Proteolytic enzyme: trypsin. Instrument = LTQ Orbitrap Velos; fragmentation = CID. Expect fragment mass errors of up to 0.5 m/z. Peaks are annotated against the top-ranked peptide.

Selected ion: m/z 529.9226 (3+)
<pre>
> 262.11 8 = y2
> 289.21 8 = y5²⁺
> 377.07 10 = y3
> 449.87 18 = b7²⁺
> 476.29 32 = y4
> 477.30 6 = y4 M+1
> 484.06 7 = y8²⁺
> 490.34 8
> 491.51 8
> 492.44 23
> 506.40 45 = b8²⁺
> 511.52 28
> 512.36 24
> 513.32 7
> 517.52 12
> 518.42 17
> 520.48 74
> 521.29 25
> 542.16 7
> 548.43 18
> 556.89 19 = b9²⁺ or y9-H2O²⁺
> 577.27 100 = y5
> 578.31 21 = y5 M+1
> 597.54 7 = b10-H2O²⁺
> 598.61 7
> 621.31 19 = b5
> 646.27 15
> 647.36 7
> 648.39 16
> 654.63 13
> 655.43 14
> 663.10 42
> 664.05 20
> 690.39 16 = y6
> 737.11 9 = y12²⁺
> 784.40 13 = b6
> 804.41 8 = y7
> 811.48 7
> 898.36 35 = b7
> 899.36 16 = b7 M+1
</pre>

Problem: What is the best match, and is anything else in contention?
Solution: DKVDYYNITVDDK
Confidence: 99%
Not ruled out: -

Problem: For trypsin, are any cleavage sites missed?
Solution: Number missed: 1, directly after K2.